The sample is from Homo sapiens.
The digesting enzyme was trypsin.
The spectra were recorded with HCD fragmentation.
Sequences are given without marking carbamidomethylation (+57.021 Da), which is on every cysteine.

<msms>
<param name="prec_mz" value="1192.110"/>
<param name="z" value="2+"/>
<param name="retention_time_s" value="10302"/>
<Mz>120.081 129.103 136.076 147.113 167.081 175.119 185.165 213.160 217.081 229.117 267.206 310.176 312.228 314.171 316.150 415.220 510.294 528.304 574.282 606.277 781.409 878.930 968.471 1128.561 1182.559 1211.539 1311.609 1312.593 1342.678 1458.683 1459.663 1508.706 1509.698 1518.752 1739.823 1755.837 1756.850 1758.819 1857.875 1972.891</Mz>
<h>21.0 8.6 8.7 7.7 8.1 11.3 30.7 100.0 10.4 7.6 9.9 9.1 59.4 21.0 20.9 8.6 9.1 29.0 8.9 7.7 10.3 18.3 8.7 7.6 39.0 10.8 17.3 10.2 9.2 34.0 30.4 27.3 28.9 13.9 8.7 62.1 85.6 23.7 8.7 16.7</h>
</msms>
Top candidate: VLVVDTPSIFESQADTQELYK selected as M+1 (confidence 0.90)
Calculated monoisotopic mass: 2381.2002 Da
Bonds covered: 9 of 20
Species: Homo sapiens
Residues the ladder does not order: V1-L2, V4-T6, P7-I9, S12-D15, T16-L19
Ions assigned: {"147.113": "y1+", "310.176": "y2+", "781.409": "y6+", "1182.559": "y10+", "1311.609": "y11+", "1458.683": "y12+", "1755.837": "y15+", "213.160": "b2+", "312.228": "b3+", "129.103": "y1-H2O+", "185.165": "a2+", "217.081": "int DT", "314.171": "int VVD", "316.150": "int VDT", "415.220": "int VVDT", "120.081": "immonium F", "136.076": "immonium Y", "1756.850": "y15+ isotope"}